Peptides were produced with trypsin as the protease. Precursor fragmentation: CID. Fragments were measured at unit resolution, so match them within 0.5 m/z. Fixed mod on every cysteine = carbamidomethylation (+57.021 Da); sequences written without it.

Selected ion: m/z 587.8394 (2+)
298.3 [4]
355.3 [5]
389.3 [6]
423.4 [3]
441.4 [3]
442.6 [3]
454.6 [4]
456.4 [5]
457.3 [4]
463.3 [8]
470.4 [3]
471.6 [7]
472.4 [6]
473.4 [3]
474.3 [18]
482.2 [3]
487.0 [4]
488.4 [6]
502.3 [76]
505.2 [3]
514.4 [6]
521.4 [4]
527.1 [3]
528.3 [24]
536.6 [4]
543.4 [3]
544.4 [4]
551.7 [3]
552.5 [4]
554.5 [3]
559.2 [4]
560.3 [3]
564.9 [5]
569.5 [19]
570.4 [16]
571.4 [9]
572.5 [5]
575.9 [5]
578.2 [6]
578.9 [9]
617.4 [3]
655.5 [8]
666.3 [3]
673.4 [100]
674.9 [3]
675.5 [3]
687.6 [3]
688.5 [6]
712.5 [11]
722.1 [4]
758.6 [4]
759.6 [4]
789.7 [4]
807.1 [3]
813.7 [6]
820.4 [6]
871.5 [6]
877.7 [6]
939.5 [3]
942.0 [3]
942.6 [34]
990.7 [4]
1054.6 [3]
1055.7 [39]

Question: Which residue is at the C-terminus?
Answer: That is threonine (T).

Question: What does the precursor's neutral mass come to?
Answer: The value is 1173.664 Da, the product of (m/z − 1.00728) and 2.

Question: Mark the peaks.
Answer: 298.3 [b(3)], 355.3 [b(4)], 463.3 [y(4)], 474.3 [a(5)], 502.3 [b(5)], 578.9 [p-H2O++], 655.5 [y(6)-H2O], 673.4 [y(6)], 712.5 [b(7)], 813.7 [b(8)], 820.4 [y(7)], 942.6 [b(9)], 1055.7 [b(10)]

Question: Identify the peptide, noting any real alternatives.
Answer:
1. AILGFPITEIT	99%

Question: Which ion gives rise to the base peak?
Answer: m/z 673.4 is y(6): the last 6 residues (PITEIT), charge 1+.

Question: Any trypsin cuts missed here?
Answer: Missed sites: 0.